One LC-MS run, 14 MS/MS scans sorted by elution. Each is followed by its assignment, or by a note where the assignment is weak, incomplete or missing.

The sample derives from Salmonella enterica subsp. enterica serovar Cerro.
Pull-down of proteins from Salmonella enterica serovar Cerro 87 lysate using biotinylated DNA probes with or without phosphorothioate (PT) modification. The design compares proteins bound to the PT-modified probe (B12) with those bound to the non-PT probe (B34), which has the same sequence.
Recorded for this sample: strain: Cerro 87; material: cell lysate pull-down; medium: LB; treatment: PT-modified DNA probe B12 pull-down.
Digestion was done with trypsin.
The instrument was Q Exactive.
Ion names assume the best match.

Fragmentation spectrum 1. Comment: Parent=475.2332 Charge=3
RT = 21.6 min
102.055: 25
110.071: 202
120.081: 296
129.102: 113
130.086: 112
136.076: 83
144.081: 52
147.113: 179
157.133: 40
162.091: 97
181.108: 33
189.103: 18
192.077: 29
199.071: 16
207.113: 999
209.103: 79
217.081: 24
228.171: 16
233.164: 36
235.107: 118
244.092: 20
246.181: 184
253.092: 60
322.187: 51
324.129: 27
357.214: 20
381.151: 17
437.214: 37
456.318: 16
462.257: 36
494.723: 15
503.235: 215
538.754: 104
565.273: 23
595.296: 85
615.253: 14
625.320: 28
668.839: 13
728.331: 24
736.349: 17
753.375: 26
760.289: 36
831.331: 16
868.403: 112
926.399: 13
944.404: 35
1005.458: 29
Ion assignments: none made
Top candidate: none found

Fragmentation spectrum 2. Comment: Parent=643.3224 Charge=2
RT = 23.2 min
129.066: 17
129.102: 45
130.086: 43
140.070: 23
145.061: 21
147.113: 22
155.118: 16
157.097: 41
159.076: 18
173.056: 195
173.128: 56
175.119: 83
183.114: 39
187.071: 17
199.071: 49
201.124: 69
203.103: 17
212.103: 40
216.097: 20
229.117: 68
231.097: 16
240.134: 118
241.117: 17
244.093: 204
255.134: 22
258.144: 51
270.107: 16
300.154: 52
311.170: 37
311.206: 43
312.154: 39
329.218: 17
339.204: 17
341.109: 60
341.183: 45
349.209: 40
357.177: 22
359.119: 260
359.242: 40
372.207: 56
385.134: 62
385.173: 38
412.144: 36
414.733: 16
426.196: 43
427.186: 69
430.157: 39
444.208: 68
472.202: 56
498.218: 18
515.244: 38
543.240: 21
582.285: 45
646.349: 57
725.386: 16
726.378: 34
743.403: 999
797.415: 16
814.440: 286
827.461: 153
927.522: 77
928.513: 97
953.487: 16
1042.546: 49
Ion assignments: none made
Top candidate: no confident match

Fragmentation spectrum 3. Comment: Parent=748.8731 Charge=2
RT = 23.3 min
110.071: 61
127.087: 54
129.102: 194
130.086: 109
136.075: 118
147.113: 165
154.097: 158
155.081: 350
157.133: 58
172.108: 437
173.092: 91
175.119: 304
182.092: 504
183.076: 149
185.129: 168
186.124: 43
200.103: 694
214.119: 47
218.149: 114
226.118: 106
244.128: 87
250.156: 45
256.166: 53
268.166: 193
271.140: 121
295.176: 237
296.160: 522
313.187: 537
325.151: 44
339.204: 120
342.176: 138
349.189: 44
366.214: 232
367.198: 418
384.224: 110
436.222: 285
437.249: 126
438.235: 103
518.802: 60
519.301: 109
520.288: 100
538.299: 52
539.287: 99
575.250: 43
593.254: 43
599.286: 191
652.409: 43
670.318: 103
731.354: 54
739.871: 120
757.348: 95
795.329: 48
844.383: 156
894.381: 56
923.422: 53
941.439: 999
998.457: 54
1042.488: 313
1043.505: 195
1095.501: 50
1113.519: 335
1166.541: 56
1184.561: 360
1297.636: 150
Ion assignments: none made
Top candidate: none found

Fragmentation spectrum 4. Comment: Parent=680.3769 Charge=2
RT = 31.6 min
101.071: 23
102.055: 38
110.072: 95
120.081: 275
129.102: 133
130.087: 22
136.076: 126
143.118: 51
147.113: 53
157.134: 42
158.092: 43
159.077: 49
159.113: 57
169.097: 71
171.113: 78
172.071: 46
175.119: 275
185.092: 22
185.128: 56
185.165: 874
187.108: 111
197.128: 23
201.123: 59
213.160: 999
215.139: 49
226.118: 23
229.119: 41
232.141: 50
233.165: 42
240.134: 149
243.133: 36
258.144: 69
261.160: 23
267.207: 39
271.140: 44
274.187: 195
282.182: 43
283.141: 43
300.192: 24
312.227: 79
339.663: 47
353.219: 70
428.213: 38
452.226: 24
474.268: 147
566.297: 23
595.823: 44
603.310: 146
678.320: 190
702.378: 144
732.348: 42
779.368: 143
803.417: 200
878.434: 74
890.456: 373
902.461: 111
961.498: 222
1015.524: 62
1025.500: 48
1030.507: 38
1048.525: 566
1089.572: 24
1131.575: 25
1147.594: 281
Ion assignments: none made
Top candidate: no confident match

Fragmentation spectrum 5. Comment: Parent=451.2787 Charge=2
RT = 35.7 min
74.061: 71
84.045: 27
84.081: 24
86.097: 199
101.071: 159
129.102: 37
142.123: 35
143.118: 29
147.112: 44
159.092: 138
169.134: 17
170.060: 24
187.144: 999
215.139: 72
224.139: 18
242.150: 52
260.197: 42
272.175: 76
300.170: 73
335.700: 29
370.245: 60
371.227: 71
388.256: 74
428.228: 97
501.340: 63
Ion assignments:
74.061 → a1
84.045 → Q-NH3 immonium
84.081 → K-NH3 immonium
86.097 → L/I immonium
101.071 → Q immonium
129.102 → y1-H2O
147.112 → y1
159.092 → W immonium
260.197 → y2
370.245 → y3-H2O
371.227 → y3-NH3
388.256 → y3
501.340 → y4
Top candidate: TWLLQIK
P(correct): 80%
Competing matches: none

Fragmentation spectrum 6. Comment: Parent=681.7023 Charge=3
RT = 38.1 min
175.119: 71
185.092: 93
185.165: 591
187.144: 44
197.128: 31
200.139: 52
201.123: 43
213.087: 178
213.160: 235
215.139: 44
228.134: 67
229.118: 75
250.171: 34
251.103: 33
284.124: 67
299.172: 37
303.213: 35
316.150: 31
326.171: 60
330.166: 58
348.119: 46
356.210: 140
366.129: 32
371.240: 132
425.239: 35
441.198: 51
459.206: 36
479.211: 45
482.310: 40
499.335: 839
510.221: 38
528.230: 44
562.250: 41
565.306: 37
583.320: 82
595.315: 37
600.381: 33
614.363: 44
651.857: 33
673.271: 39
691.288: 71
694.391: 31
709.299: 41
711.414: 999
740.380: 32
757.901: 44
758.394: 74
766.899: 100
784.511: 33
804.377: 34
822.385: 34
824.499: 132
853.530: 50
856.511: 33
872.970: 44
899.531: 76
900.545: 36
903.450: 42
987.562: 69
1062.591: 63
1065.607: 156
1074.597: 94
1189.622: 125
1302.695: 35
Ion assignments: none made
Top candidate: no reliable match

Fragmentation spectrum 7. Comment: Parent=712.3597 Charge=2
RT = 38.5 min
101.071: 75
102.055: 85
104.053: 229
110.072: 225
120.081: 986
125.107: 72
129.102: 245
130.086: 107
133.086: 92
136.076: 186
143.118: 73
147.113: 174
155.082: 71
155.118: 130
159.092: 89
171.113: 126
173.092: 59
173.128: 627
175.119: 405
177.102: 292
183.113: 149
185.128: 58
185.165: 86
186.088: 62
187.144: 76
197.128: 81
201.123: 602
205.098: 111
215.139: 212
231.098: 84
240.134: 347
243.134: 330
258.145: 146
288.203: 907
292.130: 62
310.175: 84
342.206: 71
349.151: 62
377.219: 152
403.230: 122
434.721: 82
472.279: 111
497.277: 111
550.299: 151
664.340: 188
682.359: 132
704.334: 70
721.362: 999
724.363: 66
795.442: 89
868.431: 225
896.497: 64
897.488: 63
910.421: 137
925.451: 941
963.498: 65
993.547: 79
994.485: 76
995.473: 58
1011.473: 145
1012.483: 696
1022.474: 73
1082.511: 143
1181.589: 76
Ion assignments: none made
Top candidate: no peptide assigned

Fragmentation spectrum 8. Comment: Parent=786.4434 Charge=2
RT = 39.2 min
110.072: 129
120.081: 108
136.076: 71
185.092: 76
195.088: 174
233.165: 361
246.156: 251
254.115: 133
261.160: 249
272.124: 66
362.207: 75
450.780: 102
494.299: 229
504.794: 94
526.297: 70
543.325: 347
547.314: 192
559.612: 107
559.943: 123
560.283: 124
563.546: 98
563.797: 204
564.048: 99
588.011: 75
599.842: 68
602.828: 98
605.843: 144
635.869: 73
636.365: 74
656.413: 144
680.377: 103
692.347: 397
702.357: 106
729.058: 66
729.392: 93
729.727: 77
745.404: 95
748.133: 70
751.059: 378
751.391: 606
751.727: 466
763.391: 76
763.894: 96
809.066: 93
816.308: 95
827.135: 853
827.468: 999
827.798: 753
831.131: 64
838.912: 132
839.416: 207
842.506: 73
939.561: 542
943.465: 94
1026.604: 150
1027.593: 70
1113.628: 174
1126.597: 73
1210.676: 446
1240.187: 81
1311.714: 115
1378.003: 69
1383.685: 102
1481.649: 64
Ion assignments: none made
Top candidate: not identified

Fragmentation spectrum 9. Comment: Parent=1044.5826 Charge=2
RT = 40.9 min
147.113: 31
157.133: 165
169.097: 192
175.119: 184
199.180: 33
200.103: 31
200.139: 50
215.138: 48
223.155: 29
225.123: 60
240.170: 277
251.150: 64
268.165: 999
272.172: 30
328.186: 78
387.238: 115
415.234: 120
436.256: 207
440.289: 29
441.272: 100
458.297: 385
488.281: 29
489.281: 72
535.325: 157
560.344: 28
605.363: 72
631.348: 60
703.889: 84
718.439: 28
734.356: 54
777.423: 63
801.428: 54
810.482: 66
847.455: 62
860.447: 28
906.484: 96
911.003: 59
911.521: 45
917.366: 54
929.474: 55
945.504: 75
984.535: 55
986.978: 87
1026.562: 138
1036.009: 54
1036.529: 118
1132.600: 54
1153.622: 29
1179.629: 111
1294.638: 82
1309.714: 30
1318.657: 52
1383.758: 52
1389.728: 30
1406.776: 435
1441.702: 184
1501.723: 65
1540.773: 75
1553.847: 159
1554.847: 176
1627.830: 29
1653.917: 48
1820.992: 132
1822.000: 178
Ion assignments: none made
Top candidate: no peptide assigned

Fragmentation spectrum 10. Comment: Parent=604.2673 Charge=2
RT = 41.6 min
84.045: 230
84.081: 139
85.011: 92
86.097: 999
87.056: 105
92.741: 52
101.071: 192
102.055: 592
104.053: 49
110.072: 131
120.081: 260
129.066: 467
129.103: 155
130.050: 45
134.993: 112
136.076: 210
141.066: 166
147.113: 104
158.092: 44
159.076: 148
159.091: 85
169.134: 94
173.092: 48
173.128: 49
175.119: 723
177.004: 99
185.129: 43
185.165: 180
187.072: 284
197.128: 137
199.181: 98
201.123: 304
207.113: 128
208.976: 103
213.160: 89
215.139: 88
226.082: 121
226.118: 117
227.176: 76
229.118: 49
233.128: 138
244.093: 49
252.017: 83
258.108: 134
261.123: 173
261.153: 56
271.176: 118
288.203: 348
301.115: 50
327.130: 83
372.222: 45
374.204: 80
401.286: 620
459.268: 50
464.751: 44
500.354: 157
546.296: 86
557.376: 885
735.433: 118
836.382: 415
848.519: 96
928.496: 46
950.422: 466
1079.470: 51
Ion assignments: none made
Top candidate: unassigned

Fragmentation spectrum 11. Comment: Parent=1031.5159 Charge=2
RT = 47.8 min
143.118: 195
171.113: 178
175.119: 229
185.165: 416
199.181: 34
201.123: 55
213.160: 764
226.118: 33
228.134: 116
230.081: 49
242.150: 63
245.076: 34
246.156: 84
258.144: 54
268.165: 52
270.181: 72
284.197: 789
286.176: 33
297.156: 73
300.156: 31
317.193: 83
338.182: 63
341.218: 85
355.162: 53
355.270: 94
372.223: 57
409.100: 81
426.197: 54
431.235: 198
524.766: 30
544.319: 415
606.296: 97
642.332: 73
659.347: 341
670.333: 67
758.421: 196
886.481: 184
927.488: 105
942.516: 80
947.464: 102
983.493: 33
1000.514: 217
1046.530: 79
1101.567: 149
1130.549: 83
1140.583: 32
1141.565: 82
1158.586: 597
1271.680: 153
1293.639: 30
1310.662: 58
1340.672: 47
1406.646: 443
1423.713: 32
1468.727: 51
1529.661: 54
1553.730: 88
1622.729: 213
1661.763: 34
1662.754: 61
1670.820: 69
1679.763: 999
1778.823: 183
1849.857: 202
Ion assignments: none made
Top candidate: unassigned

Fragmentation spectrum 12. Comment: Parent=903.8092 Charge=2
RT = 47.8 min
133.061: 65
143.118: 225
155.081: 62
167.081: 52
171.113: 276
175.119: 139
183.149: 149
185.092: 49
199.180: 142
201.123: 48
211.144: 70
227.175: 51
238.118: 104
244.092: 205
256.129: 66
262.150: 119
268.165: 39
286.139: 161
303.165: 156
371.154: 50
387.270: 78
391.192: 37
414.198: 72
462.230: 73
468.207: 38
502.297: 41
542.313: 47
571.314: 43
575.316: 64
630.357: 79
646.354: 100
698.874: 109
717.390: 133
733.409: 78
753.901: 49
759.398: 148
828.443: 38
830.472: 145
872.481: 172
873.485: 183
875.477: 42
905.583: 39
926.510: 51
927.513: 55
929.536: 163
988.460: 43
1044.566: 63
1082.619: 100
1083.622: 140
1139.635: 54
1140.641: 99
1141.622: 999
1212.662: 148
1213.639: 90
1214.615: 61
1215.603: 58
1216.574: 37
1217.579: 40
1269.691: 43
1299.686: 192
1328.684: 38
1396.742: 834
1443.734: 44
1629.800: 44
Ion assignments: none made
Top candidate: unassigned

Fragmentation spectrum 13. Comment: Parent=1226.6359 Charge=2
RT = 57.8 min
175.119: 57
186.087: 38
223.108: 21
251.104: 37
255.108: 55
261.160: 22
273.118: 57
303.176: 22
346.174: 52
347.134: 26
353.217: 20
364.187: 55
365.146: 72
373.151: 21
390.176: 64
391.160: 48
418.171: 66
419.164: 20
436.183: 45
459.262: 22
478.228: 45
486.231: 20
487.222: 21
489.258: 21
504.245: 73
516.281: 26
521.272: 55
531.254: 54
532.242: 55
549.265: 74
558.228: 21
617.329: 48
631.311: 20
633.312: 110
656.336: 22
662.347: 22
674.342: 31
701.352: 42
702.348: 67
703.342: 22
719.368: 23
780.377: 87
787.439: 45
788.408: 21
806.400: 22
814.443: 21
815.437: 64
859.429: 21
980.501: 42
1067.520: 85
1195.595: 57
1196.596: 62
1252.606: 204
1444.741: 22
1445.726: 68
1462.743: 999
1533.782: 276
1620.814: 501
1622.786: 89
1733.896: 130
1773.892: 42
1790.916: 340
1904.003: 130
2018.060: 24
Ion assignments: none made
Top candidate: no reliable match

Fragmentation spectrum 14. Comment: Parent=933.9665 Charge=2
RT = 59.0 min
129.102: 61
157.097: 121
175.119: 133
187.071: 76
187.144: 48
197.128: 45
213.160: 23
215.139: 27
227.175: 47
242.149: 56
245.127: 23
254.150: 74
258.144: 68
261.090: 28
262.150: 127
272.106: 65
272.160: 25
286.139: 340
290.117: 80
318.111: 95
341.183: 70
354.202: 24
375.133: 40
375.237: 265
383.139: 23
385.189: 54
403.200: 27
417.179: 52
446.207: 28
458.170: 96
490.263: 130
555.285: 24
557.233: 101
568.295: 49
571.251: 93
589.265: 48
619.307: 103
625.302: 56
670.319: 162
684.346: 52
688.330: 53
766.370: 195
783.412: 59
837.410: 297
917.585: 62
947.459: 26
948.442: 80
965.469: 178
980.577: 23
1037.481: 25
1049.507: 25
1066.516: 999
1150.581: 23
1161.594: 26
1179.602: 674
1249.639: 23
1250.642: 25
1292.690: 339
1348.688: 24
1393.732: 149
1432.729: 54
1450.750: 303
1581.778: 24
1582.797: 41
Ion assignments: none made
Top candidate: no confident match